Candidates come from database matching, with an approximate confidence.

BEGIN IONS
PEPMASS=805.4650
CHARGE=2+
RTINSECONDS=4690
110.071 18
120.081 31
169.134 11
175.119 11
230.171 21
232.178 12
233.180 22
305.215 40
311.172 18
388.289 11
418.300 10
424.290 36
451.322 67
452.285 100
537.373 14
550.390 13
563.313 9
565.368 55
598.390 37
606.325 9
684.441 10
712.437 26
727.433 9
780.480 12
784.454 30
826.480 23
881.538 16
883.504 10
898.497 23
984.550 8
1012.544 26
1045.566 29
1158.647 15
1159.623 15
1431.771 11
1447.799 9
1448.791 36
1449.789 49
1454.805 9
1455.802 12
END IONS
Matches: {"[TMTpro]-FIFNGEFK[TMTpro]": "99%"}
Mods: a TMTpro tag on the N-terminus and a TMTpro tag on K8 | Calculated mass: 1608.9161 Da | Precursor mass error: -0.4 ppm | Matched intensity: 65% | Cleavages seen: 7 of 7 | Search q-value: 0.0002
Annotation: 451.322 [y1 +K[TMTpro]], 598.390 [y2 +F], 727.433 [y3 +E], 784.454 [y4 +G], 898.497 [y5 +N], 1045.566 [y6 +F], 1158.647 [y7 +I], 452.285 [b1 +[TMTpro]-F], 565.368 [b2 +I], 712.437 [b3 +F], 826.480 [b4 +N], 883.504 [b5 +G], 1012.544 [b6 +E], 1159.623 [b7 +F], 424.290 [a1], 537.373 [a2], 684.441 [a3], 984.550 [a6], 120.081 [F immonium], 305.215 [intact tag]

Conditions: The sample is from Homo sapiens. The sample: material: cells. The proteins had been digested by trypsin. Fragmentation used: HCD.